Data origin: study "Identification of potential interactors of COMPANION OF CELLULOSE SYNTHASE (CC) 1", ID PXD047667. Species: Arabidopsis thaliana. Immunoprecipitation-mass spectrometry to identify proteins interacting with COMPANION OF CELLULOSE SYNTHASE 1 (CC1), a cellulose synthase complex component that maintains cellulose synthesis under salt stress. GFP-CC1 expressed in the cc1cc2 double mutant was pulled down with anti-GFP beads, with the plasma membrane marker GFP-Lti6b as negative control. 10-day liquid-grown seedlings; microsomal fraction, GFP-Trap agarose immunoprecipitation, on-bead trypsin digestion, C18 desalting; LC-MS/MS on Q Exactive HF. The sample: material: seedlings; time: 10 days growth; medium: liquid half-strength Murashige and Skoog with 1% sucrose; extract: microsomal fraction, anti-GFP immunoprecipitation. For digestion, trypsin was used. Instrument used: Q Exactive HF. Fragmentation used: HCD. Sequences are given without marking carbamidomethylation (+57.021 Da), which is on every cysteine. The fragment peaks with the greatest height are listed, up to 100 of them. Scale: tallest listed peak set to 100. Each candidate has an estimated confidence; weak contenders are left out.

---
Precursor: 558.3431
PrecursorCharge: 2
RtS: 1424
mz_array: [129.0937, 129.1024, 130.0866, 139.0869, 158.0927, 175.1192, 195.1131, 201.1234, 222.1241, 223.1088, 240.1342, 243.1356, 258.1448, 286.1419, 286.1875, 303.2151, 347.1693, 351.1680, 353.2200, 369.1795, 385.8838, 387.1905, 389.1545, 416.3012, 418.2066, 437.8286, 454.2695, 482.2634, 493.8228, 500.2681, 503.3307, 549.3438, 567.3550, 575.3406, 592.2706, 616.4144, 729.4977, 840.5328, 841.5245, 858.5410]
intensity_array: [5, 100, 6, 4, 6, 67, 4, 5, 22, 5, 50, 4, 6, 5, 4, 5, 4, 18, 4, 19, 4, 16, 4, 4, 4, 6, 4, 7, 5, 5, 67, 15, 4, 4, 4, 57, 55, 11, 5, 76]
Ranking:
1) EKELISLKR (prob. 99%)
Modifications: none | Elemental formula: C49H90N14O15 | Theoretical neutral mass: 1114.6710 Da | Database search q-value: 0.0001 | Protein match: Large ribosomal subunit protein uL30y (RPL7B, P60040) | Organism: Arabidopsis thaliana | Precursor neutral mass: 1114.672 Da | Residues whose order the peaks leave open: none
Interpreted peaks: 158.0927 (y1-NH3) | 175.1192 (y1) | 201.1234 (internal-IS) | 240.1342 (b2-H2O) | 243.1356 (internal-EL) | 258.1448 (b2) | 286.1875 (y2-NH3) | 303.2151 (y2) | 369.1795 (b3-H2O) | 387.1905 (b3) | 416.3012 (y3) | 482.2634 (b4-H2O) | 493.8228 (y8^2) | 500.2681 (b4) | 503.3307 (y4) | 549.3438 (precursor-H2O^2) | 616.4144 (y5) | 729.4977 (y6) | 840.5328 (y7-H2O) | 858.5410 (y7)